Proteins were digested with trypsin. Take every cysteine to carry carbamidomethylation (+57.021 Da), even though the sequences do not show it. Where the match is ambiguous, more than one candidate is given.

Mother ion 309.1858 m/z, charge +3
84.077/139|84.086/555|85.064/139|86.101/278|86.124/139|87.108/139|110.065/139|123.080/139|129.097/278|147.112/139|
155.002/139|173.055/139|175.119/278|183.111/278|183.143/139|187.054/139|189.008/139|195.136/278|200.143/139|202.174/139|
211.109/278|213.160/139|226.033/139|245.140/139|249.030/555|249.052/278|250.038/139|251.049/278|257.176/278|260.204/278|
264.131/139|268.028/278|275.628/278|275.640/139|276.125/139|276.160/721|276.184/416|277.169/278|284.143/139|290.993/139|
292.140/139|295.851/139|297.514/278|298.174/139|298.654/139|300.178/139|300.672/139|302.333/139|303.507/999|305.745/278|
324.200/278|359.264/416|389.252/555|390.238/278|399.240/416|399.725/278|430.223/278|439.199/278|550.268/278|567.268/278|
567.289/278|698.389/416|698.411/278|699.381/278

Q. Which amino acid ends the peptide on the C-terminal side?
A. Residue: lysine (K).

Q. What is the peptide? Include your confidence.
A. KVSDHVLK
Assignment confidence: firm

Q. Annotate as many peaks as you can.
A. y1 at 147.112, y2 at 260.204, y3 at 359.264, y6 at 698.389, y7^2 at 399.240, b4 at 430.223, b5 at 567.289, b5^2 at 284.143, b7^2 at 390.238, b3-NH3 at 298.174, b5-NH3 at 550.268, b5-NH3^2 at 275.640, parent-NH3^3 at 303.507, internal VSDH at 439.199, y6 iso1 at 699.381

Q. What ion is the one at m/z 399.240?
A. The annotation at m/z 399.240 is y7^2, which stands for the last 7 residues (VSDHVLK), charge 2+.